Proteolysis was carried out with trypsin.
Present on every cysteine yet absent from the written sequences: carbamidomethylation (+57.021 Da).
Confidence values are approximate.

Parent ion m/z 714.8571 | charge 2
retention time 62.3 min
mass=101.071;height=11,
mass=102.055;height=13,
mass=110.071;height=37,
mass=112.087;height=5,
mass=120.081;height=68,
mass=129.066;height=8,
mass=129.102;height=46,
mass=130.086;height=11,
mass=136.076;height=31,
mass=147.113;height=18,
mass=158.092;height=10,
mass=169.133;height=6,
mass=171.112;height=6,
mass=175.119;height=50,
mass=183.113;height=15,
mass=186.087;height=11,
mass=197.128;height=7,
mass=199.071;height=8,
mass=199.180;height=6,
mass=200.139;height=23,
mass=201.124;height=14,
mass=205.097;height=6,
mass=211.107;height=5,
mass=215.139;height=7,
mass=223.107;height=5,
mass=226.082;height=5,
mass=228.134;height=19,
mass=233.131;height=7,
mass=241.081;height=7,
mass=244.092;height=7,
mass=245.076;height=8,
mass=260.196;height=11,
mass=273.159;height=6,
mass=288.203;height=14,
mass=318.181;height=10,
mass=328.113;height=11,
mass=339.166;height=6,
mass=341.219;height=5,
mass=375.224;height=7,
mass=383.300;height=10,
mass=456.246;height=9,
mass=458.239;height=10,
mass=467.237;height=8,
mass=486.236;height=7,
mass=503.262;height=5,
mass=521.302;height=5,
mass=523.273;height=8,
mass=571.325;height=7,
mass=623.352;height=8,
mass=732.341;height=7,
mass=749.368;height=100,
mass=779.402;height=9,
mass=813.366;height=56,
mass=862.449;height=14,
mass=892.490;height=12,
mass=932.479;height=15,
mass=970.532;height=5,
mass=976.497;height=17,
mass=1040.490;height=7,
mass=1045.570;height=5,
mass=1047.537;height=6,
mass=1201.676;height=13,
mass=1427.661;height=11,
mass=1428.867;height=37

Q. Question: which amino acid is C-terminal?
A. Arginine, symbol R.

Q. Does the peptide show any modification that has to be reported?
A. Yes, specifically oxidation on M10.

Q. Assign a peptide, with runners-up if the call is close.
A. LGFANLPEQM[Oxidation]HR - near certain, 99%

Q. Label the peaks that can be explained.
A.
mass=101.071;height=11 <immonium Q>,
mass=102.055;height=13 <immonium E>,
mass=110.071;height=37 <immonium H>,
mass=112.087;height=5 <immonium R-NH3>,
mass=120.081;height=68 <immonium F>,
mass=129.066;height=8 <?>,
mass=129.102;height=46 <?>,
mass=130.086;height=11 <?>,
mass=136.076;height=31 <?>,
mass=147.113;height=18 <?>,
mass=158.092;height=10 <y1-NH3>,
mass=169.133;height=6 <?>,
mass=171.112;height=6 <b2>,
mass=175.119;height=50 <y1>,
mass=183.113;height=15 <?>,
mass=186.087;height=11 <?>,
mass=197.128;height=7 <?>,
mass=199.071;height=8 <?>,
mass=199.180;height=6 <?>,
mass=200.139;height=23 <?>,
mass=201.124;height=14 <?>,
mass=205.097;height=6 <?>,
mass=211.107;height=5 <?>,
mass=215.139;height=7 <?>,
mass=223.107;height=5 <?>,
mass=226.082;height=5 <?>,
mass=228.134;height=19 <?>,
mass=233.131;height=7 <?>,
mass=241.081;height=7 <?>,
mass=244.092;height=7 <?>,
mass=245.076;height=8 <?>,
mass=260.196;height=11 <?>,
mass=273.159;height=6 <?>,
mass=288.203;height=14 <?>,
mass=318.181;height=10 <b3>,
mass=328.113;height=11 <?>,
mass=339.166;height=6 <?>,
mass=341.219;height=5 <?>,
mass=375.224;height=7 <?>,
mass=383.300;height=10 <?>,
mass=456.246;height=9 <?>,
mass=458.239;height=10 <?>,
mass=467.237;height=8 <?>,
mass=486.236;height=7 <b5-NH3>,
mass=503.262;height=5 <b5>,
mass=521.302;height=5 <?>,
mass=523.273;height=8 <y4-CH4SO>,
mass=571.325;height=7 <?>,
mass=623.352;height=8 <?>,
mass=732.341;height=7 <?>,
mass=749.368;height=100 <y6-CH4SO>,
mass=779.402;height=9 <?>,
mass=813.366;height=56 <y6>,
mass=862.449;height=14 <y7-CH4SO>,
mass=892.490;height=12 <?>,
mass=932.479;height=15 <?>,
mass=970.532;height=5 <?>,
mass=976.497;height=17 <y8-CH4SO>,
mass=1040.490;height=7 <y8>,
mass=1045.570;height=5 <?>,
mass=1047.537;height=6 <y9-CH4SO>,
mass=1201.676;height=13 <?>,
mass=1427.661;height=11 <?>,
mass=1428.867;height=37 <?>

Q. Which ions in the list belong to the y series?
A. y1, y6 and y8.

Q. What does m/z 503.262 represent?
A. m/z 503.262: b5, the first 5 residues (LGFAN), charge 1+.

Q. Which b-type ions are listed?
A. b2, b3 and b5.

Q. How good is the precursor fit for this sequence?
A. The calculated m/z comes out at 714.8563, for an error of +1.2 ppm.